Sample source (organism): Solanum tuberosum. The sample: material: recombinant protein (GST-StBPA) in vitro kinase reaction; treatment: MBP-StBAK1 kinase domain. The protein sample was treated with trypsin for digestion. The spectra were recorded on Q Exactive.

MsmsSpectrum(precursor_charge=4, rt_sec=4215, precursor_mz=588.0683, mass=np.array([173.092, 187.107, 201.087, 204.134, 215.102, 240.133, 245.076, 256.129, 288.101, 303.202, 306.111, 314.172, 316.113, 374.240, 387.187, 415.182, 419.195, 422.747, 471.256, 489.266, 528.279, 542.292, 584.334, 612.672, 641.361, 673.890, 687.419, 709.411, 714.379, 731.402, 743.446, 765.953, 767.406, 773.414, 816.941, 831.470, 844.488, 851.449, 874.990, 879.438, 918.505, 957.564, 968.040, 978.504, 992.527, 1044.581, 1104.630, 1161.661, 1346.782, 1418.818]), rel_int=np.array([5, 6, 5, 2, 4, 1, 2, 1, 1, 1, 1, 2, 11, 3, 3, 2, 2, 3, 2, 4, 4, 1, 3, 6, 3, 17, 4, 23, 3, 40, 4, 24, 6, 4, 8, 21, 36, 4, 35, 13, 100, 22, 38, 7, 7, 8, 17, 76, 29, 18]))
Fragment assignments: {"a2+": 173.09, "int. VS": 187.11, "b2+": 201.09, "int. DV": 215.10, "int. ED": 245.08, "int. SSM-H2O": 288.10, "int. SSM": 306.11, "int. DVV": 314.17, "b3+": 316.11, "int. FIL": 374.24, "a4+": 387.19, "b4+": 415.18, "int. SSML": 419.20, "y8++": 422.75, "y5-H2O+": 528.28, "y17+++": 612.67, "y12++": 673.89, "y13++": 709.41, "y7-NH3+": 714.38, "y7+": 731.40, "y14++": 765.95, "y15++": 831.47, "y8+": 844.49, "y16++": 874.99, "y17++": 918.51, "y9+": 957.56, "y18++": 968.04, "y10+": 1104.63, "y11+": 1161.66, "y12+": 1346.78}
Peptide call: AEDVVSSMLAK(+57.02)GFILGKDAVNK (strong)
Calculated mass: 2348.2410 Da
Error: +1.3 ppm
Matched intensity: 84%
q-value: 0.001
Source protein: RRM domain-containing protein (KY290_018195, A0ABQ7VDH4)
Organism: Solanum tuberosum
Measured neutral mass: 2348.244 Da
Stretches of unproven order: A1-E2, G16-K22